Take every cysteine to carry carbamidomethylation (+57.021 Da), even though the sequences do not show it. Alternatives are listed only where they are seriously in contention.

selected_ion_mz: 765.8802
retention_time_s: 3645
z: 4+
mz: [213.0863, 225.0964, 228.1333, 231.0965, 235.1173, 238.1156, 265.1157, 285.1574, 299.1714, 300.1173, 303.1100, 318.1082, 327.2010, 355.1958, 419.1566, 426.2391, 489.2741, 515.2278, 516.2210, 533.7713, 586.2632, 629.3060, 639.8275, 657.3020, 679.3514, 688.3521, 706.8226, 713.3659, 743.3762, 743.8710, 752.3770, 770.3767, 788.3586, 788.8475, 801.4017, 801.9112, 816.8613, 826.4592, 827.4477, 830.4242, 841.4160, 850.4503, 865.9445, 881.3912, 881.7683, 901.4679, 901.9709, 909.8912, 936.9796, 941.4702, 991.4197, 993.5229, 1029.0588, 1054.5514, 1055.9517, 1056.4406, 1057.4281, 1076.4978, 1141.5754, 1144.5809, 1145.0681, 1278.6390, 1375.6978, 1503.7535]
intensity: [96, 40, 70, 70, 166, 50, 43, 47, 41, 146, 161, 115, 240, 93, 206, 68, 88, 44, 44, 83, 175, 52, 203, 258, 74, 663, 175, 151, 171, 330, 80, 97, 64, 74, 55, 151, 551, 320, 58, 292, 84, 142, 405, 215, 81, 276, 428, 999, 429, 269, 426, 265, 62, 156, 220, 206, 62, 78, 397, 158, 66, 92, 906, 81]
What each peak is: 213.0863: int(ET-H2O) | 225.0964: int(HS) | 228.1333: int(VQ) | 231.0965: int(ET) | 235.1173: int(PH) | 299.1714: int(AAGV) | 303.1100: int(CAA) | 318.1082: b3 | 327.2010: int(AALA) | 355.1958: int(PTGV) | 419.1566: b4 | 489.2741: y4 | 515.2278: int(PTGVC) | 586.2632: int(PTGVCA) | 639.8275: y11(2+) | 679.3514: y12-H2O(2+) | 688.3521: y12(2+) | 713.3659: y6 | 743.3762: y13-H2O(2+) | 743.8710: y13-NH3(2+) | 752.3770: y13(2+) | 801.9112: y14(2+) | 826.4592: y7 | 830.4242: y15(2+) | 865.9445: y16(2+) | 901.4679: y17(2+) | 901.9709: y17(2+) isotope | 936.9796: y18(2+) | 941.4702: y8 | 993.5229: y19(2+) | 1029.0588: y20(2+) | 1054.5514: y9 | 1057.4281: b11-H2O | 1141.5754: y10 | 1144.5809: y22(2+) | 1278.6390: y11 | 1375.6978: y12 | 1503.7535: y13
ID: GMETPTGVCAALAAAGVQPHSLDLSHNSLR [0.99]
PTMs: only the fixed ones
Formula: C128H210N40O43S2
Monoisotopic mass: 3059.4917 Da
Explained intensity: 65%
Cleavages seen: 19 of 29
Taxon: Homo sapiens
Measured neutral mass: 3059.492 Da
Residues whose order the peaks leave open: G1-E3, P5-V8, C9-A10, S25-H26, N27-R30

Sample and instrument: Sample from Homo sapiens. Conditions of this sample: material: urine; method: MStern blot, Q Exactive, 75 min gradient, DDA. Fragmentation | HCD.